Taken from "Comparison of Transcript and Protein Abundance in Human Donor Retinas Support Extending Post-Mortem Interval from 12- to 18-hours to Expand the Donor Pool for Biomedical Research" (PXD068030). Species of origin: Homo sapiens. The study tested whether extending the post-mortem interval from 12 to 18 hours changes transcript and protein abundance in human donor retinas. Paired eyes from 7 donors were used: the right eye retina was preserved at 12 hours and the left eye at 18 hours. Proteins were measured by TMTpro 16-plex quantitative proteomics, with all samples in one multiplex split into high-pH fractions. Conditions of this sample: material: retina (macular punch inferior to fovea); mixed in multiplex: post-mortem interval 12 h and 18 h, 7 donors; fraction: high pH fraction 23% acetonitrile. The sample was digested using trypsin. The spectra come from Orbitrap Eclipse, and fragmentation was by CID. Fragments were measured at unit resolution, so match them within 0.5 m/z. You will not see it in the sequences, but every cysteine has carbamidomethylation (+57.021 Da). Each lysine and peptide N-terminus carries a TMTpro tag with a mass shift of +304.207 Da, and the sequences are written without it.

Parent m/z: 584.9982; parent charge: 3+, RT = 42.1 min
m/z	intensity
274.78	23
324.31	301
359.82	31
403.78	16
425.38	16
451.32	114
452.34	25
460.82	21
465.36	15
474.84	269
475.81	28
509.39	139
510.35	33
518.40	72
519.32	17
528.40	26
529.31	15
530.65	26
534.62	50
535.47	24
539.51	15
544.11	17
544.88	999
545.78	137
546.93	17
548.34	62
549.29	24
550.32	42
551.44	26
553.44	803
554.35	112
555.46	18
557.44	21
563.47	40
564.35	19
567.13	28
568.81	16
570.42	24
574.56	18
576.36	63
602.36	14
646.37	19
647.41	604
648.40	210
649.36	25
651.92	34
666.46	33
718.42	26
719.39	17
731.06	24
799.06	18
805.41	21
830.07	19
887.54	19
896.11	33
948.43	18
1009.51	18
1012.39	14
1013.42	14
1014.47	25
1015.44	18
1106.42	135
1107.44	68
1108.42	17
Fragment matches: y1+ +K at 451.32, y2+ +V at 550.32, y3+ +P at 647.41, y3++ at 324.31, y4+ +A at 718.42, y4++ at 359.82, y5+ +S at 805.41, b2+ +DQ at 548.34, b6+ at 948.43, b6++ at 474.84, b7++ +S at 518.40, b8+ +A at 1106.42, b8++ at 553.44, b10++ +PV at 651.92, b7-H2O++ at 509.39, b8-H2O++ at 544.88, y1+ M+1 at 452.34, b2+ M+1 at 549.29, y3+ M+1 at 648.40, b8+ M+1 at 1107.44
Call: DQGPM[Oxidation]VSAPVK
Assignment confidence: 0.99
Formula: C64[13C]14H131N15[15N]4O23S
Theoretical neutral mass: 1751.9737 Da
Precursor mass error: -0.5 ppm
Explained intensity: 77%
Bond coverage: 6 of 10
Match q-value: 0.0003
From protein: Microtubule-associated protein 6 (MAP6, Q96JE9)
Species: Homo sapiens
Observed mass: 1751.973 Da
Order not shown by the fragments: D1-Q2, G3-V6